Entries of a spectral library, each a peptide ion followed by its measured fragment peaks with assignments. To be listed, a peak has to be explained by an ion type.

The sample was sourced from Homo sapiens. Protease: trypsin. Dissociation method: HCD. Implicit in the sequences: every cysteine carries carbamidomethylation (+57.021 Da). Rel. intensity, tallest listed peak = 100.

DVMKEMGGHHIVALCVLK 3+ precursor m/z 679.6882
#1 102.0547   4 immonium E
#2 104.0526   22 immonium M
#3 110.0710   80 immonium H
#4 129.1018   94 y1-H2O
#5 130.0858   21 y1-NH3
#6 133.0426   14 immonium C(cam)
#7 147.1123   49 y1
#8 187.1070   100 a2
#9 215.1018   56 b2
#10 223.1546   13 int. HI-CO
#11 242.1854   6 y2-H2O
#12 251.1494   11 int. HI
#13 260.1418   24 int. MK
#14 260.1960   37 y2
#15 345.1584   4 int. ALC
#16 346.1421   5 b3
#17 350.2177   5 int. HIV
#18 359.2642   9 y3
#19 373.1888   4 int. LCV
#20 389.1867   4 int. MKE
#21 444.2257   7 int. VALC
#22 493.2137   6 b9^2
#23 519.2940   14 y4
#24 526.8163   41 y9^2
#25 561.7429   51 b10^2
#26 564.6395   13 y15^3
#27 585.2694   4 b5-H2O
#28 595.3453   5 y10^2
#29 603.2789   14 b5
#30 608.3189   30 y16^3
#31 618.2849   23 b11^2
#32 632.3787   10 y5
#33 641.3427   9 y17^3
#34 652.3668   13 y12^2
#35 667.8201   16 b12^2
#36 673.6819   13 p-H2O^3
#37 674.0143   20 p-NH3^3
#38 703.3367   23 b13^2
#39 703.4151   28 y6
#40 717.8878   29 y13^2
#41 759.8796   23 b14^2
#42 773.4039   17 y14-H2O^2
#43 782.4102   58 y14^2
#44 802.4844   72 y7
#45 831.3829   5 b15-NH3^2
#46 839.8940   21 b15^2
#47 840.3959   23 b15^2 iso1
#48 846.4572   48 y15^2
#49 848.3624   4 b8
#50 889.4297   10 b16^2
#51 911.9778   37 y16^2
#52 915.5690   45 y8
#53 957.4238   11 a9
#54 985.4204   42 b9
#55 1052.6256   13 y9
P(correct): 99%

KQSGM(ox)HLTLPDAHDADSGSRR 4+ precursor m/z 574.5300
#1 110.0713   24 immonium H
#2 175.1183   17 y1
#3 187.1434   3 int. LT-CO
#4 215.1380   3 int. LT
#5 240.1324   7 b2-NH3
#6 257.1597   3 b2
#7 281.6552   29 y5^2
#8 334.6426   3 b6-NH3^2
#9 338.1800   7 b9^3
#10 343.1571   23 b6^2
#11 374.6888   13 y7^2
#12 399.6978   9 b7^2
#13 428.5266   19 y12^3
#14 441.2182   15 b8-H2O^2
#15 441.7134   12 b8-NH3^2
#16 450.2218   14 b8^2
#17 497.7565   7 b9-H2O^2
#18 500.7300   5 y9^2
#19 506.7643   7 b9^2
#20 527.7350   6 y10-NH3^2
#21 536.2531   40 y10^2
#22 558.5247   11 p-CH4SO^4
#23 558.7773   8 p-CH4SO^4 iso1
#24 562.3010   21 y5
#25 570.0247   8 p-H2O^4
#26 570.2737   17 p-NH3^4
#27 570.5236   12 p-NH3^4 iso1
#28 593.7610   11 y11^2
#29 621.3088   7 b6-CH4SO
#30 633.2791   7 y12-H2O^2
#31 633.7769   10 y12-NH3^2
#32 642.2880   100 y12^2
#33 680.3166   13 y19^3
#34 685.3053   18 b6
#35 690.3224   7 y13-NH3^2
#36 698.8296   19 y13^2
#37 740.8465   6 y14-NH3^2
#38 741.3544   7 y14-NH3^2 iso1
#39 748.3736   10 y7
#40 749.3537   73 y14^2
#41 805.8929   18 y15^2
P(correct): 99%

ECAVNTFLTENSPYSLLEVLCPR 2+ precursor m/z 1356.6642
#1 272.1715   47 y2
#2 343.1068   25 b3-H2O
#3 361.1149   14 b3
#4 432.2029   23 y3
#5 545.2883   18 y4
#6 644.3599   48 y5
#7 773.3857   16 y6
#8 1346.7189   93 y11
#9 1433.7235   20 y12
#10 1434.7344   24 y12 iso1
#11 1547.7817   62 y13
#12 1676.8303   26 y14
#13 1777.8706   100 y15
#14 1890.9690   57 y16
#15 2038.0450   26 y17
P(correct): 90%